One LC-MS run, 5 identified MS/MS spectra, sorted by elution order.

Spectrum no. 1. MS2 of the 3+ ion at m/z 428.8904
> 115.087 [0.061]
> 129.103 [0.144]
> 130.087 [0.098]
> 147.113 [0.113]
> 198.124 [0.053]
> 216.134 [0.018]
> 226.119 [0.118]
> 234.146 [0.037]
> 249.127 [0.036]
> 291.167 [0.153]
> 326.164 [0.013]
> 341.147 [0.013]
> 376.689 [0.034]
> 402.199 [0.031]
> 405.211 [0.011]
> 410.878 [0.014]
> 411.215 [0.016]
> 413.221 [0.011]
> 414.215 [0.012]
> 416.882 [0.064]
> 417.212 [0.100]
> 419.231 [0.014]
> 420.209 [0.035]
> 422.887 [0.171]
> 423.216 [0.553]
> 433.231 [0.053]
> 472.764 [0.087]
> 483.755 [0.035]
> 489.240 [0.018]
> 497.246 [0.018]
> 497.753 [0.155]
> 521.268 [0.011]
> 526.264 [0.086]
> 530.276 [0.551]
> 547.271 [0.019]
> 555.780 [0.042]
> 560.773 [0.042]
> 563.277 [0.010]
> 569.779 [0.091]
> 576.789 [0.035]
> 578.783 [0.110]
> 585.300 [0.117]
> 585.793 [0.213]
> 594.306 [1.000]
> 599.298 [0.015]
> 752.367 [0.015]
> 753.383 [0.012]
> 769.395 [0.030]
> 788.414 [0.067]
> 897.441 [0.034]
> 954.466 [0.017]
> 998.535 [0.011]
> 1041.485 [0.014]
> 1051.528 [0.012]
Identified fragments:
147.113: y1 +K
234.146: y2 +S
291.167: y3 +G
420.209: y4 +E
788.414: y8
472.764: y9^2 +R
530.276: y10^2 +D
226.119: b2 +PQ
341.147: b3 +D
497.246: b4 +R
249.127: b4^2
594.306: b5 +P
326.164: b6^2 +G
752.367: b7 +T
376.689: b7^2
433.231: b8^2 +L
497.753: b9^2 +E
1051.528: b10 +G
526.264: b10^2
569.779: b11^2 +S
129.103: y1-H2O
130.087: y1-NH3
216.134: y2-H2O
402.199: y4-H2O
521.268: y10-H2O^2
585.300: y11-H2O^2
585.793: y11-NH3^2
489.240: b9-NH3^2
560.773: b11-H2O^2
198.124: a2
422.887: precursor-H2O^3
423.216: precursor-NH3^3
Proposed peptides:
  PQDRPGTLEGSK: very high, 99%
Precursor neutral mass: 1283.649 Da
Order not fixed by the main ion series: P1-Q2

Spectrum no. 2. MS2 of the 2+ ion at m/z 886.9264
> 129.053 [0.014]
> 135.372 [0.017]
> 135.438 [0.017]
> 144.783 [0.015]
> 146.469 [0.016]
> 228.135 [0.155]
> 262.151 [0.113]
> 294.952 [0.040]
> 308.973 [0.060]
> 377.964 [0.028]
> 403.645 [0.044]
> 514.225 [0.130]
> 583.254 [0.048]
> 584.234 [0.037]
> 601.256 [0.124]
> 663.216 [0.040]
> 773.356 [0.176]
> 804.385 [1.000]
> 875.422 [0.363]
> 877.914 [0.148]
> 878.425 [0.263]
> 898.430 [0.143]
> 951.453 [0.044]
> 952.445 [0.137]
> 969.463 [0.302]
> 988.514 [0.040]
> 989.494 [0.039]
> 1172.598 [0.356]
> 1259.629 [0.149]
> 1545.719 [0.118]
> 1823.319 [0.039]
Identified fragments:
262.151: y2 +SR
804.385: y7
875.422: y8 +A
988.514: y9 +L
1172.598: y11 +PS
1259.629: y12 +S
1545.719: y15 +NGD
773.356: y15^2
228.135: b2 +VQ
514.225: b5 +NGD
601.256: b6 +S
898.430: b9 +PSL
969.463: b10 +A
583.254: b6-H2O
584.234: b6-NH3
951.453: b10-H2O
952.445: b10-NH3
877.914: precursor-H2O^2
878.425: precursor-NH3^2
Proposed peptides:
  VQNGDSPSLAPQTTDSR: high, 90%
Precursor neutral mass: 1771.838 Da
Order not fixed by the main ion series: V1-Q2, N3-D5, P7-S8, P11-D15, S16-R17

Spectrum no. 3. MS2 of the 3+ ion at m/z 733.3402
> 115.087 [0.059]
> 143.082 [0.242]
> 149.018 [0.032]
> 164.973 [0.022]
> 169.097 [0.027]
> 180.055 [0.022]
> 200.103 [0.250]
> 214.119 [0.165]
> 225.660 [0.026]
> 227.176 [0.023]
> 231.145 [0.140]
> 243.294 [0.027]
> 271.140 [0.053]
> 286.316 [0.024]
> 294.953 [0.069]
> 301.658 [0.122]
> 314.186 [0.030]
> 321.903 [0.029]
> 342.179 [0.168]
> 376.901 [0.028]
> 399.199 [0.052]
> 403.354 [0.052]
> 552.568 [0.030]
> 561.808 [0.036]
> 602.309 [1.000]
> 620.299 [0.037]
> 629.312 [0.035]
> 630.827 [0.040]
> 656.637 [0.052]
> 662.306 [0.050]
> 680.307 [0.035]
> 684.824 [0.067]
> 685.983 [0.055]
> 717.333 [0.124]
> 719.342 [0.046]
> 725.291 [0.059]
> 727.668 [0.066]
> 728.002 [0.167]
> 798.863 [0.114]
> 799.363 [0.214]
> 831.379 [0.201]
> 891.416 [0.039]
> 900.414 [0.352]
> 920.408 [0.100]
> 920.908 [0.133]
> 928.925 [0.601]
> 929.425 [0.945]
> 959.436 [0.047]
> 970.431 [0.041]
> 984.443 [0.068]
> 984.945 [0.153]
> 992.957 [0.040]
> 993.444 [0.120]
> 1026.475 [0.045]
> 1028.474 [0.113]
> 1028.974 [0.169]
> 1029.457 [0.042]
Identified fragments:
602.309: y6
301.658: y6^2
717.333: y7 +D
831.379: y8 +N
959.436: y9 +Q
900.414: y17^2
928.925: y18^2 +G
992.957: y19^2 +Q
662.306: y19^3
1028.474: y20^2 +A
685.983: y20^3
143.082: b2 +AA
214.119: b3 +A
342.179: b4 +Q
399.199: b5 +G
620.299: b13^2
798.863: b16^2 +QND
799.363: y15-H2O^2
891.416: y17-H2O^2
920.408: y18-NH3^2
984.443: y19-NH3^2
115.087: a2
314.186: a4
727.668: precursor-NH3^3
200.103: int. AQ
271.140: int. AAQ
728.002: precursor-NH3^3 isotope
920.908: y18-NH3^2 isotope
929.425: y18^2 isotope
984.945: y19-NH3^2 isotope
1028.974: y20^2 isotope
Proposed peptides:
  AAAQGPSGHLSDFQNDPGMAAR: high, 90%
Precursor neutral mass: 2196.999 Da
Order not fixed by the main ion series: P6-F13, P17-R22

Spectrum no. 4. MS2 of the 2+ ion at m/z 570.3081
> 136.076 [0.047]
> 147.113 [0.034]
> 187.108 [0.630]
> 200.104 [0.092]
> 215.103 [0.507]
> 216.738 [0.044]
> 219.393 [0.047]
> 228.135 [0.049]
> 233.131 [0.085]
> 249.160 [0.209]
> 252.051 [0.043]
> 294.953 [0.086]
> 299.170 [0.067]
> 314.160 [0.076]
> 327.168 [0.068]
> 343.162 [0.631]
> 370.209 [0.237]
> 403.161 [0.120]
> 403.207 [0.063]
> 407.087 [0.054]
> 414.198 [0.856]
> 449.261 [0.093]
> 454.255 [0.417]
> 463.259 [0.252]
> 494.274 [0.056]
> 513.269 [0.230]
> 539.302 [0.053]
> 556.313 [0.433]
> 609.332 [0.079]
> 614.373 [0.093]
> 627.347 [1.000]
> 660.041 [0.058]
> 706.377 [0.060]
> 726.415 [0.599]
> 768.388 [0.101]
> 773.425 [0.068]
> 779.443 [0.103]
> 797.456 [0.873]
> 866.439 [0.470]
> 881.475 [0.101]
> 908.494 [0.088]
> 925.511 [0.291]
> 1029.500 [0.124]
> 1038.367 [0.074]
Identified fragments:
370.209: y3 +HTL
556.313: y5 +SV
627.347: y6 +A
726.415: y7 +V
797.456: y8 +A
925.511: y9 +Q
463.259: y9^2
215.103: b2 +DV
343.162: b3 +Q
414.198: b4 +A
513.269: b5 +V
609.332: y6-H2O
779.443: y8-H2O
454.255: y9-H2O^2
187.108: a2
200.104: int. QA
228.135: int. VQ
299.170: int. VQA
Proposed peptides:
  DVQAVASVHTL: very high, 99%
Precursor neutral mass: 1138.602 Da
Order not fixed by the main ion series: D1-V2, S7-V8, H9-L11

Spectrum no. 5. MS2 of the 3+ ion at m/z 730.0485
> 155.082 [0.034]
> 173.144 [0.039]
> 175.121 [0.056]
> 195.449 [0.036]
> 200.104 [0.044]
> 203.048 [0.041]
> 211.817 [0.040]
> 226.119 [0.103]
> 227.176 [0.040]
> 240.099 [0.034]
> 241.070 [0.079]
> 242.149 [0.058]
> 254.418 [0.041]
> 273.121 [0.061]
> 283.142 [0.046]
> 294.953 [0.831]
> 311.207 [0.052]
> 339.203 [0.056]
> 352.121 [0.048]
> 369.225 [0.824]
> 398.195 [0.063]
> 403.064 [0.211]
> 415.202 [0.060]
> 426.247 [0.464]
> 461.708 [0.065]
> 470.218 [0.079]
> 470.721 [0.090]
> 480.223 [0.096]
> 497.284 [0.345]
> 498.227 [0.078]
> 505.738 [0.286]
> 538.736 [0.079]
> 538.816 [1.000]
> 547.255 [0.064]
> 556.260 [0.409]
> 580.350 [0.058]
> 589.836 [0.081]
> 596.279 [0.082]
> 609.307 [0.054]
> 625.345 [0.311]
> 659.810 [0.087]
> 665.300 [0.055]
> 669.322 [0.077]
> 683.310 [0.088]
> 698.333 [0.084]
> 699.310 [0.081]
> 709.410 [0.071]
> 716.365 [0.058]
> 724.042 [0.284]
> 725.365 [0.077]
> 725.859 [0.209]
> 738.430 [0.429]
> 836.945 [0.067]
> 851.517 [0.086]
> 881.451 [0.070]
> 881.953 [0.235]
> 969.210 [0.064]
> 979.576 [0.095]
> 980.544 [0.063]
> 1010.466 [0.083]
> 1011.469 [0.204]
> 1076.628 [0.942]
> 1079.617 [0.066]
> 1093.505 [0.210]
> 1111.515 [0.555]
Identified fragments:
175.121: y1 +R
369.225: y3 +PP
426.247: y4 +G
497.284: y5 +A
625.345: y6 +Q
738.430: y7 +L
851.517: y8 +L
979.576: y10 +GA
1076.628: y11 +P
538.816: y11^2
273.121: b4
498.227: b7 +PGA
683.310: b9 +GQ
1010.466: b12 +QQA
1111.515: b13 +T
836.945: y17-NH3^2
480.223: b7-H2O
665.300: b9-H2O
1093.505: b13-H2O
724.042: precursor-NH3^3
155.082: int. GP
200.104: int. QA
226.119: int. PGA
227.176: int. LL
242.149: int. LQ
283.142: int. GPGA
339.203: int. PGAL
580.350: int. PGALLQ
1011.469: b12 isotope
Proposed peptides:
  AGSGPGAGQQQATPGALLQAGPPR isolated at M+1: high, 90%
Precursor neutral mass: 2187.124 Da (M+1 peak)
Order not fixed by the main ion series: A1-G4, P5-A7, G8-Q9, Q10-A12, G15-A16

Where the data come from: The biological source of the sample is Homo sapiens. MS2 fragmentation method: HCD.